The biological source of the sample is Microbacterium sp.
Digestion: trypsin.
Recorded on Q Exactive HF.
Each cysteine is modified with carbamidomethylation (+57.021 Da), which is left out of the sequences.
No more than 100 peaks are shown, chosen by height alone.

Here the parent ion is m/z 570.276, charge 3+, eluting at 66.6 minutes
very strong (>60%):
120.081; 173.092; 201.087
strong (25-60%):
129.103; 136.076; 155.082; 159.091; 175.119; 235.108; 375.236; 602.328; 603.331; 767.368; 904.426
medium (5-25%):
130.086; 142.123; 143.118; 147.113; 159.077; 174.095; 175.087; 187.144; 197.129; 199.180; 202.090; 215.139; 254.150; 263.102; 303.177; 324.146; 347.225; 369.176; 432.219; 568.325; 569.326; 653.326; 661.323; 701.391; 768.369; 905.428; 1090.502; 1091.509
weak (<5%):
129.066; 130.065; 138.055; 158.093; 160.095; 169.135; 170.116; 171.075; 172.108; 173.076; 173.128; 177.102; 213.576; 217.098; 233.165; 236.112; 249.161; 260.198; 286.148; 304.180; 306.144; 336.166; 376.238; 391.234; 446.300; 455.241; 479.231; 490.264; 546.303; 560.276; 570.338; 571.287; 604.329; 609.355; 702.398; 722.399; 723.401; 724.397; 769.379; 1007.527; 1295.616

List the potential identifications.
AEITGFWHNYDSLR [very strong, 99%]

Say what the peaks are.
175.119 [y1], 375.236 [y3], 490.264 [y4], 653.326 [y5], 767.368 [y6], 904.426 [y7], 1090.502 [y8], 201.087 [b2], 158.093 [y1-NH3], 173.092 [a2], 159.077 [internal-TG], 187.144 [internal-IT-CO], 197.129 [internal-IT-H2O], 215.139 [internal-IT], 306.144 [internal-TGF], 324.146 [internal-WH], 120.081 [imm. F], 136.076 [imm. Y], 159.091 [imm. W], 160.095 [imm. W iso1], 174.095 [a2 iso1], 202.090 [b2 iso1], 376.238 [y3 iso1], 768.369 [y6 iso1], 769.379 [y6 iso2], 905.428 [y7 iso1], 1091.509 [y8 iso1]
Probable co-eluting peptide: FLHGLPGVDAVGLEQR, charge 3, m/z 569.98; its peaks: 303.177 [y2], 432.219 [y3], 455.241 [b4], 568.325 [b5], 602.328 [y5], 701.391 [y6], 722.399 [b7], 1007.527 [b10]